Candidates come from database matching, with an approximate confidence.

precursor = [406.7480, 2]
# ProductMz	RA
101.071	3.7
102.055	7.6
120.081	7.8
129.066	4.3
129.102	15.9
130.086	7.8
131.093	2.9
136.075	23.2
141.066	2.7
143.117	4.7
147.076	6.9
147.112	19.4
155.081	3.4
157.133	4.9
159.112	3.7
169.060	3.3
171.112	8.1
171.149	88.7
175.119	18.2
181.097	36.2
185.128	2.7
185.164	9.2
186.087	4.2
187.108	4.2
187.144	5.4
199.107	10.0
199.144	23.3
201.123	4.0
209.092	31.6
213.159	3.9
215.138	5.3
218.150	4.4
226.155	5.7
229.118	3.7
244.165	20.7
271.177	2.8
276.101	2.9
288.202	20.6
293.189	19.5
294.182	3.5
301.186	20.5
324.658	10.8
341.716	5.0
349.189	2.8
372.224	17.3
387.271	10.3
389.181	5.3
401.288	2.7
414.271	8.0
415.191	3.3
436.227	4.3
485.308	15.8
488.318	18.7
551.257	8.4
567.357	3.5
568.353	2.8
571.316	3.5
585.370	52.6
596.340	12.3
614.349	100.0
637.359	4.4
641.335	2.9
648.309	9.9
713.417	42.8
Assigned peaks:
147.11,y1
244.17,y2
301.19,y3
372.22,y4
485.31,y5
614.35,y6
713.42,y7
199.14,b2
129.10,y1-H2O
130.09,y1-NH3
226.16,y2-H2O
596.34,y6-H2O
171.15,a2
101.07,AG-CO internal
129.07,AG internal
155.08,GP internal
157.13,LA-CO internal
185.13,LA internal
201.12,VE-CO internal
229.12,VE internal
102.06,imm(E)
Best match: VVELAGPK, 0.99
Precursor error: +1.3 ppm
Explained intensity: 51%
Bonds covered: 7 of 7
Observed mass: 811.481 Da

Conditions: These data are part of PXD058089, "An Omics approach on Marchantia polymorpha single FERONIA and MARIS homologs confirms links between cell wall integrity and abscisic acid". Species sampled: Marchantia polymorpha. Experimental condition: run type: fraction series; material: thallus with rhizoids; pooled conditions: Tak-1, Tak-2, Mpfer-1, Mpmri-1; extract: strong cation exchange fractionation; fraction: SCX fraction 5. Proteins were cut into peptides with trypsin. The peptide ions were fragmented by HCD; the mass spectrometer was Q Exactive Plus.